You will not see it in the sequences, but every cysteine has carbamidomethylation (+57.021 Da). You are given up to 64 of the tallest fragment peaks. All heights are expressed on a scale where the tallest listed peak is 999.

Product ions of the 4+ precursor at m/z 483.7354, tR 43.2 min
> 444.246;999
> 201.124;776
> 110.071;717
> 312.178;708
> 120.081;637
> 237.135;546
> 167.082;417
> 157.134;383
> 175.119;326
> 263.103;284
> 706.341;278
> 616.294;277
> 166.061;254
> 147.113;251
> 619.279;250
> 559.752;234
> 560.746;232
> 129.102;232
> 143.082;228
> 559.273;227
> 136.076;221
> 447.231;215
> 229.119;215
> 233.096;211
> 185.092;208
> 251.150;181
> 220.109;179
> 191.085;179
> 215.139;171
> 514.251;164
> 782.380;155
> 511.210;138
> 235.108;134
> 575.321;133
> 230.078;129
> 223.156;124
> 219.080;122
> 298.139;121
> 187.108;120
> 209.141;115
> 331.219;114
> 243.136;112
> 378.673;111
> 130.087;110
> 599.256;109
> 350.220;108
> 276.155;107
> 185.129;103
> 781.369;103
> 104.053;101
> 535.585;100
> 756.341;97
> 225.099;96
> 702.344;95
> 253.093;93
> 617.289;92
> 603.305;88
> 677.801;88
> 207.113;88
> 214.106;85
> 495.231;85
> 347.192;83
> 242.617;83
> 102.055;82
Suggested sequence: DLVHLSHNM(ox)LHGDGTNR
How sure: very likely
Modifications: oxidation on M9
Formula: C79H126N28O27S
Share of listed intensity explained: 23%
Bond coverage: 7 of 16
Precursor neutral mass: 1930.912 Da
Stretches of unproven order: D1-L2, H4-L5, S6-L10, G12-D13, G14-N16
Explained peaks:
> 444.246;999 unknown
> 201.124;776 a2
> 110.071;717 imm H
> 312.178;708 unknown
> 120.081;637 unknown
> 237.135;546 unknown
> 167.082;417 unknown
> 157.134;383 unknown
> 175.119;326 y1
> 263.103;284 unknown
> 706.341;278 unknown
> 616.294;277 unknown
> 166.061;254 unknown
> 147.113;251 unknown
> 619.279;250 y6
> 559.752;234 unknown
> 560.746;232 unknown
> 129.102;232 unknown
> 143.082;228 unknown
> 559.273;227 unknown
> 136.076;221 unknown
> 447.231;215 y4
> 229.119;215 b2
> 233.096;211 unknown
> 185.092;208 unknown
> 251.150;181 unknown
> 220.109;179 unknown
> 191.085;179 unknown
> 215.139;171 unknown
> 514.251;164 unknown
> 782.380;155 unknown
> 511.210;138 unknown
> 235.108;134 unknown
> 575.321;133 unknown
> 230.078;129 int GDG
> 223.156;124 unknown
> 219.080;122 unknown
> 298.139;121 unknown
> 187.108;120 unknown
> 209.141;115 unknown
> 331.219;114 unknown
> 243.136;112 unknown
> 378.673;111 y7++
> 130.087;110 unknown
> 599.256;109 unknown
> 350.220;108 int LVH
> 276.155;107 unknown
> 185.129;103 unknown
> 781.369;103 unknown
> 104.053;101 imm M
> 535.585;100 y14+++
> 756.341;97 y7
> 225.099;96 unknown
> 702.344;95 unknown
> 253.093;93 unknown
> 617.289;92 unknown
> 603.305;88 unknown
> 677.801;88 y12++
> 207.113;88 unknown
> 214.106;85 unknown
> 495.231;85 unknown
> 347.192;83 unknown
> 242.617;83 unknown
> 102.055;82 unknown

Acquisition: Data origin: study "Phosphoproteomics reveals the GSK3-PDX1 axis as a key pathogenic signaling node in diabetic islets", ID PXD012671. Species in the dataset: Homo sapiens and Mus musculus. Experimental condition: material: pancreatic islets. Protease for the digest: trypsin. Run on Q Exactive, fragmented with HCD.